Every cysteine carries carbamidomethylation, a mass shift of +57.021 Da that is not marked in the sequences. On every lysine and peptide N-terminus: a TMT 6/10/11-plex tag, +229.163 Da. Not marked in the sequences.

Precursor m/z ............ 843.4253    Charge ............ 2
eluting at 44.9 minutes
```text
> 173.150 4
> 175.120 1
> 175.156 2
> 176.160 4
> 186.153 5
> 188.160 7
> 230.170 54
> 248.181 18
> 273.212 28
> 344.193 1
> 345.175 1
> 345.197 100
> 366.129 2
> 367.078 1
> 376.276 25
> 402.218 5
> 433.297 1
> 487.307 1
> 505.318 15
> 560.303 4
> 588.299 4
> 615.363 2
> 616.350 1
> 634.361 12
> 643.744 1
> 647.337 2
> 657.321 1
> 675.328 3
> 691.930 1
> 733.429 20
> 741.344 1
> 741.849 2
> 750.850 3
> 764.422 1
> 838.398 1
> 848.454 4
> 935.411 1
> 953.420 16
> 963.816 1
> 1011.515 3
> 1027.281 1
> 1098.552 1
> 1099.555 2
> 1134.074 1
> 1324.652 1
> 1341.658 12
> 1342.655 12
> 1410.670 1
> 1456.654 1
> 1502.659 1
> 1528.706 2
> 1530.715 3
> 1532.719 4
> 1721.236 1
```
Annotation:
| m/z | ion |
|---|---|
| 376.276 | y1 +K |
| 505.318 | y2 +E |
| 634.361 | y3 +E |
| 733.429 | y4 +V |
| 848.454 | y5 +D |
| 1011.515 | y6 +Y |
| 1098.552 | y7 +S |
| 1341.658 | y9 +GW |
| 345.197 | b1 +N[+0.9840] |
| 402.218 | b2 +G |
| 588.299 | b3 +W |
| 675.328 | b4 +S |
| 838.398 | b5 +Y |
| 953.420 | b6 +D |
| 487.307 | y2-18 |
| 616.350 | y3-18 |
| 657.321 | b4-18 |
| 935.411 | b6-18 |
| 560.303 | a3 |
| 647.337 | a4 |
| 366.129 | internal-SYD |
| 230.170 | whole tag |
| 1342.655 | y9 isotope |
What it could be:
- N[+0.9840]GWSYDVEEK - 99%
Molecular formula: C70[13C]8H114N14[15N]2O25; Calculated monoisotopic mass: 1684.8350 Da; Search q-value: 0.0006; Measured neutral mass: 1684.836 Da; Stretches of unproven order: none

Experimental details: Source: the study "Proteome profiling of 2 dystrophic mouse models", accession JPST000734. Sample origin: Mus musculus. The proteins were cleaved with trypsin. Fragmentation was carried out by HCD, with Q Exactive as the instrument.